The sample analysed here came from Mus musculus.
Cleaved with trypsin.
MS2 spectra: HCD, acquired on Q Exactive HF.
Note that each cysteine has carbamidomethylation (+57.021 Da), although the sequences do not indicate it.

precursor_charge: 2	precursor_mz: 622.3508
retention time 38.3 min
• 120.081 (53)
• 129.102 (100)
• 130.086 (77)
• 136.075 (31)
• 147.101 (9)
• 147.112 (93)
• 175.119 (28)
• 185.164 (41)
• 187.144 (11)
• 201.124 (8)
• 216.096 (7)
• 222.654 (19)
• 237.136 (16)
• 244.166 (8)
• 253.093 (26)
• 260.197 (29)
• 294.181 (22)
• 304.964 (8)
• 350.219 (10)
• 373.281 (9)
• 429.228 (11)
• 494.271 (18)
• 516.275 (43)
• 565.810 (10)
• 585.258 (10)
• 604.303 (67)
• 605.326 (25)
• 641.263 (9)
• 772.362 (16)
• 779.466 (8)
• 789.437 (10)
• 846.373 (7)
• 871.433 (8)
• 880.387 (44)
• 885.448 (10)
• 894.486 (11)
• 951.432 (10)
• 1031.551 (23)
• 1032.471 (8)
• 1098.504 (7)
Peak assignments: 147.11 y1+ +K, 260.20 y2+ +L, 373.28 y3+ +I, 779.47 y6+ +YKD, 894.49 y7+ +D, 1031.55 y8+ +H, 516.28 y8++, 565.81 y9++ +V, 350.22 b3+ +IVH, 871.43 b7+, 129.10 y1-H2O+, 130.09 y1-NH3+, 185.16 a2+, 237.14 VH internal, 253.09 HD internal, 136.08 immonium Y
Top candidate: IVHDYKDILK - 0.99
Chemical formula: C58H94N14O16
Calculated monoisotopic mass: 1242.6972 Da
Error: -8.2 ppm
Intensity explained: 56%
Bonds covered: 7 of 9
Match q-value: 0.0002
Taxon: Mus musculus
Neutral mass: 1242.687 Da
Residues whose order the peaks leave open: Y5-D7